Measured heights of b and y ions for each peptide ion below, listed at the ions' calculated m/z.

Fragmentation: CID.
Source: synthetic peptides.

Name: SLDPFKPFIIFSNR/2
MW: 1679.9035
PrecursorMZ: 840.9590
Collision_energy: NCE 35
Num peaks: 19
376.194 1 y3
523.262 4 y4
560.271 4 b5
561.327 10 y9++
636.346 6 y5
683.388 76 y11++
688.366 2 b6
740.901 12 y12++
749.430 3 y6
797.443 1 y13++
896.499 2 y7
932.488 1 b8
993.552 100 y8
1045.572 2 b9
1121.647 7 y9
1158.656 2 b10
1268.715 2 y10
1305.724 1 b11
1365.768 3 y11

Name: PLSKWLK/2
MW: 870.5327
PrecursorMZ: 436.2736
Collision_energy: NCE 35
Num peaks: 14
147.113 8 y1
211.144 24 b2
260.197 4 y2
298.176 5 b3
331.205 1 y5++
363.221 3 b6++
387.747 7 y6++
426.271 22 b4
446.276 8 y3
574.371 5 y4
612.350 6 b5
661.403 100 y5
725.434 27 b6
774.487 21 y6

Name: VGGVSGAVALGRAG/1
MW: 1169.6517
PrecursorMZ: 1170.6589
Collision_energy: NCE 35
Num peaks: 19
360.199 1 y4
400.219 1 b5
457.241 3 b6
473.283 4 y5
528.278 12 b7
544.320 7 y6
627.346 7 b8
643.389 7 y7
698.383 11 b9
714.426 9 y8
771.447 17 y9
811.467 12 b10
858.479 11 y10
868.489 5 b11
957.548 9 y11
1014.569 22 y12
1024.590 100 b12
1071.591 4 y13
1095.627 36 b13